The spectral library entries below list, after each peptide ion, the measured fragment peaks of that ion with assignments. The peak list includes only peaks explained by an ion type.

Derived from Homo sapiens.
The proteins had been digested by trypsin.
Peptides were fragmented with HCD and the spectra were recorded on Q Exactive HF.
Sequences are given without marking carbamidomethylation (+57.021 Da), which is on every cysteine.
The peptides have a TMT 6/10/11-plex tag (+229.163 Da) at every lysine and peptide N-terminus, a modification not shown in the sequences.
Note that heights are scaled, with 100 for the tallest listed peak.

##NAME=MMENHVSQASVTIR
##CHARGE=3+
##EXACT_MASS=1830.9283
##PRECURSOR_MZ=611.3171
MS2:
(110.072 100) immonium H
(158.093 4) y1-NH3
(175.119 13) y1
(216.098 5) internal SQ
(230.170 46) cleaved tag
(361.210 7) b1
(436.701 7) b5++
(492.251 9) b2
(520.746 3) b7-H2O++
(575.352 3) y5
(593.299 5) a3
(621.294 19) b3
(646.390 5) y6
(707.343 9) a4
(735.337 49) b4
(774.447 3) y7
(861.479 29) y8
(960.549 5) y9
Certainty: almost certain